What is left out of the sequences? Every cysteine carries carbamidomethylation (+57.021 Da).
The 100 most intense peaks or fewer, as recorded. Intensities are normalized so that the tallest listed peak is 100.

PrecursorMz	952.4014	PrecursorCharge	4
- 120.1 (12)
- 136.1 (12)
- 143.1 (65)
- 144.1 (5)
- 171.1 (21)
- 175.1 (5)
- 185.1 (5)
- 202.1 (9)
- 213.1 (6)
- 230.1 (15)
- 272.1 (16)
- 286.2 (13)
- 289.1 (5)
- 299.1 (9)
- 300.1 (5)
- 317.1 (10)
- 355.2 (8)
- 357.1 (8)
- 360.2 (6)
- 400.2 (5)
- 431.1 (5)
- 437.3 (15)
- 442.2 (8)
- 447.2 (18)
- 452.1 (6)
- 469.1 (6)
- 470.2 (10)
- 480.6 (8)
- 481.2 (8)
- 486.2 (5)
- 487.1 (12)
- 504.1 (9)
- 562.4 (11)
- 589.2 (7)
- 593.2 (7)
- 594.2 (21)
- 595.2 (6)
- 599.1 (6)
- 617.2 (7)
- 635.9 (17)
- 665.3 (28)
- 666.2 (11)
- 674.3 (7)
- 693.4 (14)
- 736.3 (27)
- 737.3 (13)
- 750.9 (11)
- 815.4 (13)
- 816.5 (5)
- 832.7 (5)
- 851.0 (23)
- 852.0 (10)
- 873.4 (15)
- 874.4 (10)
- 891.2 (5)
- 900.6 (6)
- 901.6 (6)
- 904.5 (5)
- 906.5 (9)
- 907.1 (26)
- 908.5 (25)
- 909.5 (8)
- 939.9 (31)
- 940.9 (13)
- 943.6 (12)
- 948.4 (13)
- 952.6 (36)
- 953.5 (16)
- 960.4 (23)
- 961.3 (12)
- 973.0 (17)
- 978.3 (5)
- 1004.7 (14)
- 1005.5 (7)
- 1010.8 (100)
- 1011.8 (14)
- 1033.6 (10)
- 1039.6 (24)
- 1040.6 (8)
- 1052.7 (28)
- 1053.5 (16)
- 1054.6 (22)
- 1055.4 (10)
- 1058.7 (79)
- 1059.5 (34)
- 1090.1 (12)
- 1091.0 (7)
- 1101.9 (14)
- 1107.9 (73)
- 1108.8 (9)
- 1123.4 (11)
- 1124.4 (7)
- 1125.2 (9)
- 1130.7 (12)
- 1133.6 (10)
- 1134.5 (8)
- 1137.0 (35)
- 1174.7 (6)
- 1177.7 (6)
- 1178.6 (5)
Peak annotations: y1 175.1; y2 289.1; y3 360.2; y4 447.2; y5 594.2; y6 665.3; y7 736.3; y8 873.4; y8 2+ 437.3; y9 960.4; y10 1123.4; y10 2+ 562.4; y11 2+ 635.9; y12 2+ 693.4; y13 2+ 750.9; y16 2+ 908.5; y17 2+ 973.0; y18 2+ 1054.6; y19 2+ 1090.1; y20 2+ 1133.6; y25 3+ 939.9; y27 3+ 1010.8; y29 3+ 1058.7; y30 3+ 1107.9; b2 171.1; b3 286.2; b4 400.2; b5 487.1; b5-H2O 469.1; b5-NH3 470.2; b6-NH3 617.2; b7-NH3 674.3; a2 143.1; imm. F 120.1; imm. Y 136.1; y5 iso1 595.2; y6 iso1 666.2; y7 iso1 737.3; y8 iso1 874.4; y9 iso1 961.3
Plausible peptides: {"GIDNSFGSPDVHNNSSAYEDAEDDFYSHAAFSANR": "99%"}
Chemical formula: C162H224N46O62
Theoretical neutral mass: 3805.5789 Da
Matched intensity: 55%
Bond coverage: 25 of 34
Protein: E3 SUMO-protein ligase RanBP2 (Nup358, A0A0B4K7J2)
Protein positions: 803-837
Protein's organism: Drosophila melanogaster
Measured neutral mass: 3805.576 Da
Order not shown by the fragments: G1-I2, G7-S8, P9-D10, V11-S15, D20-E22

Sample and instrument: Organisms in this study: Drosophila melanogaster and Homo sapiens. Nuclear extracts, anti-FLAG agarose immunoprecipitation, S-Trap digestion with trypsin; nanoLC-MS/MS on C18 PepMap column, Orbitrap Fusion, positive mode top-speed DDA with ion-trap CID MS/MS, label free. Proteins were cut into peptides with trypsin. Mass spectrometer used: Orbitrap Fusion. Fragment tolerance: 0.5 m/z.